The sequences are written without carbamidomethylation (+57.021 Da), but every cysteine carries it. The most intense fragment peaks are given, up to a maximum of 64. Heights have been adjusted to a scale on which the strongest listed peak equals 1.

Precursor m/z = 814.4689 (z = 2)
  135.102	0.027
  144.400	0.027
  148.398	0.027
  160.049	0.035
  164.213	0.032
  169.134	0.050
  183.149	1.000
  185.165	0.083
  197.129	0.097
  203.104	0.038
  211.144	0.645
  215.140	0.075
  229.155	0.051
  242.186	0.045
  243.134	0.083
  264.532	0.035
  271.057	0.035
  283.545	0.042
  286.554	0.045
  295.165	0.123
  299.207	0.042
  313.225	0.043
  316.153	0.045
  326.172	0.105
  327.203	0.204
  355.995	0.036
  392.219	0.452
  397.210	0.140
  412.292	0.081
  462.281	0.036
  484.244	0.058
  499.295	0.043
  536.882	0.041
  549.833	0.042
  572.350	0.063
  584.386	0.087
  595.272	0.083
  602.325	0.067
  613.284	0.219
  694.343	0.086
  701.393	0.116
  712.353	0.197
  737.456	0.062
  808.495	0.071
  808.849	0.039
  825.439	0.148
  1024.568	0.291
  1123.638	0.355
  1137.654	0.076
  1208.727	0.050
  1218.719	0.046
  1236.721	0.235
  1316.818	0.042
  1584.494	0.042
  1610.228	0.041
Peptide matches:
#1 LKAVPVEASEVLPIY (prob. 0.99)
Modified residues: none
Formula: C77H126N16O22
Calculated monoisotopic mass: 1626.9233 Da
From protein: Probable [pyruvate dehydrogenase (acetyl-transferring)] kinase, mitochondrial (pdhk-2, Q02332)
Position in protein: 356-370
Organism: Caenorhabditis elegans
Observed mass: 1626.923 Da
Marked peaks: 295.17 is y2+, 392.22 is y3+, 242.19 is b2+, 313.23 is b3+, 412.29 is b4+, 737.46 is b7+, 808.50 is b8+, 1024.57 is b10+, 1123.64 is b11+, 1236.72 is b12+, 1218.72 is b12-H2O+, 1208.73 is a12+, 299.21 is int(KAV), 316.15 is int(SEV), 326.17 is int(PVE), 397.21 is int(PVEA), 484.24 is int(PVEAS), 613.28 is int(PVEASE)

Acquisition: Sample from Caenorhabditis elegans. Sample details: strain: syp-4::ha(ie29); gfp::cosa-1(meIs8); genotype: HA-tagged SYP-4, GFP-tagged COSA-1; material: meiotic nuclei from germline; time: young adult (48 hours after L1); medium: peptone-enriched nematode growth medium with E. coli OP50; treatment: bait: anti-HA antibody (SYP-4::HA); extract: anti-HA immunoprecipitation, in-gel digestion. Proteins were cut into peptides with chymotrypsin.